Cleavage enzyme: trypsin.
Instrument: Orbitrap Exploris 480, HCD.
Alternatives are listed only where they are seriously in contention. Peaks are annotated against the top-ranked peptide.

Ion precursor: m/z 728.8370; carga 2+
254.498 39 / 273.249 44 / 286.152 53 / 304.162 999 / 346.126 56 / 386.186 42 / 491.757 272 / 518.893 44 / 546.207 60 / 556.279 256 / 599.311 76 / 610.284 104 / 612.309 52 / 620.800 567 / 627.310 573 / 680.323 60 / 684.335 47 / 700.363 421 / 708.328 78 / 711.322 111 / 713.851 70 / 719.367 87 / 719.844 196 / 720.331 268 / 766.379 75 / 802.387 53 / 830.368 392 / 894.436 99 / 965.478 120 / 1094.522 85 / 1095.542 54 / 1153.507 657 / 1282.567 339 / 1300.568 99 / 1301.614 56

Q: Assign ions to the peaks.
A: y2+ at 304.162; y5+ at 627.310; y8++ at 491.757; y9++ at 556.279; y10++ at 620.800; b3+ at 346.126; b5+ at 546.207; b7+ at 830.368; b10+ at 1153.507; b11+ at 1282.567; y2-H2O+ at 286.152; y5-NH3+ at 610.284; y6-NH3+ at 766.379; y7-NH3+ at 894.436; y8-NH3+ at 965.478; y9-NH3+ at 1094.522; p-NH3++ at 720.331

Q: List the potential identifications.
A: SEEEAQRPPEER [high, 99%]

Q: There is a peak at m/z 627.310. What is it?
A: The peak at m/z 627.310 is assigned to y5+, which represents the last 5 residues (PPEER), charge 1+.

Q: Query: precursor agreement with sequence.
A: Theoretical m/z = 728.8368, thus error = +0.3 ppm.

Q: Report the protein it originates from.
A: Ribosomal protein S1 family protein (MXAN_3559, Q1D6H1), residues 409 to 420.